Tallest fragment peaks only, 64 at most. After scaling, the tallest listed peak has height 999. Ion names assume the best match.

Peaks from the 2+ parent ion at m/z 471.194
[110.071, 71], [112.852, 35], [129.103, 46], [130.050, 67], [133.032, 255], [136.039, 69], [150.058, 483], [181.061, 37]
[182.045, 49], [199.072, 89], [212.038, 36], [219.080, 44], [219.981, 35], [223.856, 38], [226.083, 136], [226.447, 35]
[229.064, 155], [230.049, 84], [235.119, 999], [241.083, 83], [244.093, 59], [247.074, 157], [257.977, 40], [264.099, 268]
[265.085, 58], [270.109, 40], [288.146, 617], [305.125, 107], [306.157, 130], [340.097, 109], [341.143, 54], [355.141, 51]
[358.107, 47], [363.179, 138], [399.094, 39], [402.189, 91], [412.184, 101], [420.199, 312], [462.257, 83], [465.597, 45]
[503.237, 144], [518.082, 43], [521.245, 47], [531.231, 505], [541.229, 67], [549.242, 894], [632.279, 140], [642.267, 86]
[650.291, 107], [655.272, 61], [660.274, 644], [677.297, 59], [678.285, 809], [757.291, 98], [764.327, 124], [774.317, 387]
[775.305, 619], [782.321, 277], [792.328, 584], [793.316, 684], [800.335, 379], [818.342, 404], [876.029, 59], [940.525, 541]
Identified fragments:
150.058,y1
264.099,y2
235.119,b2
306.157,b3
363.179,b4
420.199,b5
549.242,b6
678.285,b7
792.328,b8
247.074,y2-NH3
288.146,b3-H2O
402.189,b5-H2O
531.231,b6-H2O
660.274,b7-H2O
774.317,b8-H2O
775.305,b8-NH3
521.245,a6
650.291,a7
226.083,EN-H2O internal
244.093,EN internal
412.184,PAGGE internal
541.229,PAGGEE internal
110.071,immonium H
Assignment: HPAGGEENM
How sure: secure, 99%
Mods: none
Bond coverage: 7 of 8
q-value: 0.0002
Taxon: Homo sapiens

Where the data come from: Organism: Homo sapiens. Conditions of this sample: material: primary tumor tissue (large intestine); clinical group: colorectal adenocarcinoma; extract: HLA class I peptides (W6/32 immunoprecipitation). These are peptides measured without any protease digest. For these measurements the instrument was Orbitrap Ascend.